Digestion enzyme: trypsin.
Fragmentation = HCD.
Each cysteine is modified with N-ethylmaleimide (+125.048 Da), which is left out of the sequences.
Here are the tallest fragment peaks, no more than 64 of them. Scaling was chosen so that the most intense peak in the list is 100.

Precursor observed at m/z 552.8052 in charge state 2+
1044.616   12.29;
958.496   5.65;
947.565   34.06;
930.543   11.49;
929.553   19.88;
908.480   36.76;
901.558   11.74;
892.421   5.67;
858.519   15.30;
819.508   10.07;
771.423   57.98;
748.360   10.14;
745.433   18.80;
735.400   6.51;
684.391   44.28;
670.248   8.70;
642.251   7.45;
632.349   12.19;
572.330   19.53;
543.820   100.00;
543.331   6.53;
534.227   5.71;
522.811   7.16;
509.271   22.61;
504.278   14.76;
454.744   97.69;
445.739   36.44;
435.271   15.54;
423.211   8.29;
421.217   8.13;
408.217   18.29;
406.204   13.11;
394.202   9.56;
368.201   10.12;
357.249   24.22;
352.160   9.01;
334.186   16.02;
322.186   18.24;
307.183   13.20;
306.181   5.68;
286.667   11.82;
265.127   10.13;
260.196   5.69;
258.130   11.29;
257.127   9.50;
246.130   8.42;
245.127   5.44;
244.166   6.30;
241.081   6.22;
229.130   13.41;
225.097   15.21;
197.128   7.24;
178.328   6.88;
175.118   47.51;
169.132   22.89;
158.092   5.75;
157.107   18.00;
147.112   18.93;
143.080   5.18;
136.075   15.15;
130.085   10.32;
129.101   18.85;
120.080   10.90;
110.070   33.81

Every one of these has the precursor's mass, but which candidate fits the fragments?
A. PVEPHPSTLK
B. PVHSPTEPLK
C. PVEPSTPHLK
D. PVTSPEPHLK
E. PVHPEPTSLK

It is B, PVHSPTEPLK.

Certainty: 99%
Fragment matches:
147.112 → y1 +K
260.196 → y2 +L
357.249 → y3 +P
684.391 → y6 +PTE
771.423 → y7 +S
908.480 → y8 +H
454.744 → y8^2
504.278 → y9^2 +V
197.128 → b2 +PV
334.186 → b3 +H
421.217 → b4 +S
748.360 → b7 +PTE
423.211 → b8^2 +P
958.496 → b9 +L
129.101 → y1-18
130.085 → y1-17
445.739 → y8-18^2
169.132 → a2
225.097 → int. HS
110.070 → imm(H)